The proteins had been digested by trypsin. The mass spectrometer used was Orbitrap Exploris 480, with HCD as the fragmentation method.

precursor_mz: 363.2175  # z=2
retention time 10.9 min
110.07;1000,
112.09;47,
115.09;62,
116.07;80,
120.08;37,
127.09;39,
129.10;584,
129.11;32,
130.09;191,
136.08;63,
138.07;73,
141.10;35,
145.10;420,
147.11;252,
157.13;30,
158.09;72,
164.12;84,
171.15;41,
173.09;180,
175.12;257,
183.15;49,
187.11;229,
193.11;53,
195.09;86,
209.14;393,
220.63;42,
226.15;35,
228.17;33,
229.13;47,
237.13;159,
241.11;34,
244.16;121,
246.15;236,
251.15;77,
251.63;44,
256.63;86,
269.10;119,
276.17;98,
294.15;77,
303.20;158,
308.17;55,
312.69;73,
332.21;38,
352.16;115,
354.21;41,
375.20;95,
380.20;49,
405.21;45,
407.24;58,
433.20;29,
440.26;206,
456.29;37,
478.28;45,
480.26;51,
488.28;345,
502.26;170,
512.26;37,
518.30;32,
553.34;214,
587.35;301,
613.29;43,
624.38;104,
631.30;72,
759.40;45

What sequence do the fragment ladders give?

Charge 2+ and m/z 363.2175 put the neutral mass of the precursor at 724.420 Da.

y series, read from the C-terminus, starting from water plus a proton (19.018):
y1 147.11: +128.09 = K
y? 303.20: +156.09 = perhaps R, or G + V (order unknown)
y? 440.26: +137.06 = H
y? 553.34: +113.08 = L/I
y? 624.38: +71.04 = A
MH+ minus the last y ion: 101.05 = T

The b ions, taken from the N-terminus, build up from a proton (1.007):
b2 173.09: +172.08 = perhaps A + T (order unknown)
b? 480.26: +307.17 = an unresolved gap
From the last b ion to the whole peptide (MH+ - H2O): 227.16 = perhaps A + R, or K + V (order unknown)

b 480.26 plus y 303.20 differs from the neutral mass plus two protons by 57.03 = G
b 480.26 plus y 147.11 differs from the neutral mass plus two protons by 99.06 = V

The matched peptide is TALHGVK, calculated mass 724.423 Da. The ladders do not distinguish L from I.

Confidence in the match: 0.99
Peak labels: Imm-H 110.07 | y1-18 129.10 | y1-17 130.09 | a2 145.10 | y1 147.11 | b2 173.09 | y4(2+) 220.63 | y2-18 228.17 | int(HGV) 294.15 | y3 303.20 | int(LHG) 308.17 | y6(2+) 312.69 | precursor-18(2+) 354.21 | int(LHGV) 407.24 | y4 440.26 | b5 480.26 | y5 553.34 | y6 624.38